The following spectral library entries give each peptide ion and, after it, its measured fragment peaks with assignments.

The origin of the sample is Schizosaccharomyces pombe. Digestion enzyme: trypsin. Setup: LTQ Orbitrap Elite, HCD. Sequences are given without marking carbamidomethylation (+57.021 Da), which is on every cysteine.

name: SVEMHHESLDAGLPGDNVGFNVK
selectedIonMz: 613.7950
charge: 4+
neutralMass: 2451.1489
mass_to_charge: [121.924, 122.301, 134.334, 135.485, 147.112, 152.598, 155.081, 159.112, 169.923, 187.108, 214.119, 230.077, 244.091, 246.181, 260.235, 262.118, 265.114, 266.784, 270.108, 271.195, 316.152, 318.854, 319.137, 332.191, 339.129, 356.155, 360.221, 366.141, 367.126, 382.272, 384.151, 390.211, 418.208, 423.575, 438.196, 469.193, 483.056, 506.244, 507.289, 514.754, 515.253, 517.918, 523.766, 525.735, 530.820, 547.057, 554.228, 564.314, 568.948, 583.249, 604.760, 609.534, 609.777, 618.769, 620.864, 630.288, 630.951, 633.281, 638.273, 647.279, 647.362, 647.680, 663.379, 673.365, 689.823, 703.823, 777.424, 838.370, 850.342, 892.441, 895.393, 915.329, 932.430, 949.474, 950.461, 963.377, 986.295, 1024.670, 1029.505, 1030.477, 1046.528, 1047.510, 1051.452, 1107.435, 1293.549, 1295.533, 1316.234, 1378.558, 1406.637, 1408.616, 1557.841, 1803.505, 1818.859, 1853.202]
height: [1, 1, 1, 1, 3, 1, 4, 9, 1, 3, 1, 1, 2, 2, 1, 1, 1, 1, 17, 1, 1, 1, 4, 1, 5, 4, 3, 2, 4, 1, 21, 2, 2, 1, 2, 4, 1, 2, 2, 2, 21, 1, 53, 3, 1, 1, 2, 54, 1, 19, 1, 2, 3, 15, 1, 2, 1, 5, 6, 100, 1, 1, 8, 3, 14, 26, 7, 5, 2, 4, 8, 1, 4, 10, 4, 1, 1, 1, 5, 2, 8, 4, 2, 2, 12, 2, 1, 1, 11, 2, 2, 1, 1, 1]
assignment: [null, null, null, null, "y1+", null, "PG internal", "a2+", null, "b2+", "NV internal", "DN internal", "DAG internal", "y2+", null, "FN internal", null, null, "PGD internal", null, "b3+", null, "GFN internal", "y6++", null, null, "y3+", null, null, null, "PGDN internal", null, "NVGF internal", null, null, "b8++", null, null, "y4+", "y10-H2O++", "y10-NH3++", null, "y10++", "b9++", null, null, null, "y5+", null, "b10++", null, "p-NH3++++", null, "b11++", null, "b18+++", null, null, "b12-H2O++", "b12++", null, null, "y6+", null, null, "b13++", "y7+", "b16++", "b7+", "y8+", "b17++", null, "y9-NH3+", "y9+", null, null, null, null, "y10-NH3+", null, "y10+", null, null, null, "b12+", null, null, null, "b13+", null, null, null, null, null]
Confidence: very strong

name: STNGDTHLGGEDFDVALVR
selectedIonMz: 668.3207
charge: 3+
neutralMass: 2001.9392
mass_to_charge: [120.081, 143.081, 161.092, 171.076, 171.113, 175.119, 187.108, 189.087, 201.124, 216.098, 226.084, 229.118, 235.107, 263.102, 274.187, 279.193, 285.119, 360.153, 378.129, 383.170, 387.271, 410.240, 433.201, 458.308, 498.706, 524.247, 525.203, 557.376, 572.354, 576.973, 583.731, 584.240, 592.745, 610.290, 629.754, 633.292, 638.291, 639.647, 646.342, 647.976, 652.279, 656.310, 656.646, 657.779, 662.317, 671.276, 671.763, 672.405, 680.279, 695.302, 713.288, 714.368, 714.782, 714.884, 715.279, 723.791, 735.410, 746.369, 764.893, 773.320, 813.394, 819.472, 822.397, 826.365, 841.908, 850.915, 864.953, 866.371, 881.373, 886.973, 890.415, 890.923, 898.929, 899.426, 907.937, 908.574, 913.922, 934.496, 941.435, 949.947, 954.937, 958.448, 958.964, 963.945, 972.401, 979.374, 996.400, 997.389, 1069.454, 1120.552, 1144.453, 1167.450, 1177.580, 1184.487, 1185.472, 1258.486, 1290.661, 1291.689, 1429.551, 1446.561]
height: [11, 20, 36, 9, 1, 6, 2, 43, 1, 3, 2, 2, 3, 4, 5, 3, 4, 3, 2, 1, 9, 2, 1, 35, 3, 3, 3, 22, 2, 2, 2, 2, 4, 2, 4, 3, 7, 2, 2, 3, 3, 3, 6, 2, 17, 2, 1, 26, 2, 2, 1, 5, 2, 4, 3, 7, 2, 3, 10, 1, 2, 9, 6, 2, 2, 36, 2, 2, 2, 2, 3, 5, 4, 17, 100, 2, 2, 7, 3, 3, 3, 3, 4, 6, 2, 2, 4, 2, 2, 3, 2, 2, 15, 4, 2, 5, 5, 4, 2, 3]
assignment: ["F immonium", null, "a2+", "b2-H2O+", "LG internal", "y1+", null, "b2+", null, "TN internal", null, null, "DF-CO internal", "DF internal", "y2+", "y5++", "b3-H2O+", "b4+", "DFD internal", null, "y3+", "y7++", null, "y4+", null, null, null, "y5+", null, null, "b12-H2O++", null, "b12++", null, null, null, null, null, null, null, null, null, null, null, "p-H2O+++", null, null, "y6+", null, null, "b7+", "y13++", "b14-H2O++", null, "b14-NH3++", "b14++", null, null, "y14++", "b15++", "y15-H2O++", "y7+", "y15++", "b8+", "y16-H2O++", "y16++", null, "b9-NH3+", null, null, null, null, "y17-H2O++", "y17-NH3++", "y17++", null, null, "y8+", null, "y18-NH3++", null, "y18++", null, null, null, null, null, null, "b11+", "y10+", null, "b12-NH3+", "y11+", "b12+", null, null, "y12+", null, "b14-NH3+", "b14+"]
Confidence: very strong

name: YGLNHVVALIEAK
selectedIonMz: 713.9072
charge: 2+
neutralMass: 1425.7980
mass_to_charge: [120.081, 123.173, 123.628, 129.102, 130.086, 136.075, 147.113, 161.292, 166.288, 173.095, 175.616, 178.052, 199.181, 200.139, 201.123, 202.286, 218.150, 221.092, 227.176, 232.113, 243.114, 243.135, 250.913, 252.111, 253.963, 254.256, 329.181, 334.175, 337.331, 347.192, 351.178, 353.757, 365.185, 398.202, 403.195, 403.507, 410.802, 448.218, 460.275, 470.273, 484.272, 490.298, 503.787, 520.323, 522.234, 530.296, 540.815, 547.321, 557.281, 558.943, 573.364, 574.354, 585.278, 591.327, 603.865, 605.334, 612.452, 632.374, 637.859, 644.397, 656.350, 667.321, 684.347, 692.387, 696.397, 696.879, 704.903, 705.394, 707.333, 743.464, 766.390, 783.415, 806.398, 807.384, 808.051, 815.217, 826.464, 842.534, 843.398, 854.450, 864.412, 864.731, 883.568, 904.338, 910.937, 950.501, 967.532, 979.590, 1024.419, 1059.567, 1068.803, 1080.620, 1093.641, 1094.599, 1192.626, 1209.662, 1236.669, 1274.673, 1280.691, 1298.673]
height: [8, 2, 2, 21, 10, 8, 37, 2, 2, 2, 2, 2, 3, 12, 2, 2, 93, 15, 2, 4, 2, 4, 2, 4, 2, 2, 19, 9, 3, 42, 3, 3, 2, 2, 4, 3, 2, 15, 20, 5, 10, 21, 3, 3, 3, 5, 9, 40, 23, 2, 11, 2, 33, 3, 26, 14, 3, 41, 8, 26, 16, 4, 50, 5, 4, 4, 28, 100, 4, 64, 5, 30, 4, 6, 4, 3, 4, 52, 2, 24, 4, 3, 3, 2, 3, 4, 50, 41, 3, 5, 2, 37, 16, 5, 4, 50, 3, 3, 20, 3]
assignment: [null, null, null, "y1-H2O+", "y1-NH3+", "Y immonium", "y1+", null, null, null, null, null, "LI-CO internal", "y2-H2O+", "y2-NH3+", null, "y2+", "b2+", "LI internal", null, null, "IE internal", null, "NH internal", null, null, "y3-H2O+", "b3+", null, "y3+", "NHV internal", null, null, null, null, null, null, "b4+", "y4+", null, "b9++", "y9++", null, null, null, null, "b10++", "y10++", "a5+", null, "y5+", null, "b5+", null, "y11++", "b11++", null, "y12++", null, "y6+", "a6+", "b6-NH3+", "b6+", null, null, null, "p-H2O++", "p-NH3++", null, "y7+", "b7-NH3+", "b7+", null, null, null, null, null, "y8+", null, "b8+", null, null, null, null, null, "b9-NH3+", "b9+", "y9+", null, null, null, "b10+", "y10+", null, "b11-NH3+", "b11+", null, null, "b12+", null]
Confidence: very strong

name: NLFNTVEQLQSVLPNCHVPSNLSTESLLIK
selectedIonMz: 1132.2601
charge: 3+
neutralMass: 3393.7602
mass_to_charge: [120.081, 147.112, 150.466, 200.140, 228.134, 260.195, 262.117, 373.279, 375.202, 444.217, 462.230, 489.245, 557.306, 572.285, 573.275, 590.291, 608.262, 644.340, 651.362, 654.317, 661.362, 671.348, 672.341, 689.359, 721.337, 801.371, 818.409, 832.413, 849.438, 929.427, 946.471, 954.996, 960.467, 1001.849, 1007.514, 1011.540, 1038.999, 1041.522, 1042.518, 1047.507, 1050.881, 1056.545, 1059.547, 1061.072, 1098.227, 1104.591, 1120.899, 1121.257, 1121.572, 1126.232, 1126.590, 1159.603, 1160.115, 1161.066, 1168.614, 1187.602, 1225.157, 1257.608, 1259.634, 1260.613, 1274.617, 1280.696, 1281.174, 1289.195, 1289.692, 1290.171, 1301.731, 1303.706, 1338.641, 1344.686, 1345.209, 1345.666, 1353.716, 1355.164, 1355.680, 1356.672, 1373.701, 1374.674, 1394.690, 1403.247, 1404.722, 1405.671, 1445.227, 1453.771, 1466.203, 1468.746, 1469.762, 1470.739, 1486.799, 1502.252, 1502.778, 1503.248, 1510.790, 1575.770, 1576.336, 1576.794, 1584.326, 1585.792, 1908.966, 1909.904]
height: [14, 3, 3, 34, 28, 3, 3, 2, 29, 4, 3, 11, 3, 9, 5, 16, 14, 3, 3, 5, 3, 17, 8, 11, 5, 4, 6, 3, 3, 5, 8, 100, 3, 4, 3, 47, 4, 3, 7, 3, 9, 9, 14, 12, 3, 34, 4, 6, 3, 5, 23, 3, 12, 5, 24, 9, 20, 3, 3, 3, 4, 6, 7, 17, 30, 9, 35, 4, 3, 4, 11, 6, 53, 3, 7, 7, 3, 3, 3, 21, 3, 3, 4, 20, 3, 3, 8, 3, 9, 5, 10, 5, 28, 4, 6, 5, 17, 3, 8, 5]
assignment: ["F immonium", "y1+", null, "a2+", "b2+", "y2+", "FN internal", "y3+", "b3+", null, null, "b4+", null, "b5-H2O+", "b5-NH3+", "b5+", "PNCHV internal", null, "y12++", null, "a6+", "b6-H2O+", "b6-NH3+", "b6+", null, "b7-NH3+", "b7+", null, "y15++", "b8-NH3+", "b8+", "y17++", null, null, null, "y18++", "b18-NH3++", "b9-H2O+", "b9-NH3+", "b18++", null, "y28+++", "b9+", "y19++", null, "y20++", null, null, null, null, "p-NH3+++", "y21-H2O++", "y21-NH3++", null, "y21++", "b10+", "y22++", "b11-NH3+", null, null, "b11+", "y23-NH3++", null, "y23++", "y23++ iso1", null, "y12+", null, "b24-NH3++", "y24-H2O++", "y24-NH3++", null, "y24++", null, "b12-H2O+", "b12-NH3+", "b12+", null, null, "y25++", null, null, null, "y26++", null, null, "b13-NH3+", null, "b13+", "y27-NH3++", null, "b27-NH3++", "y27++", null, null, null, "y28++", null, "y17+", null]
Confidence: very strong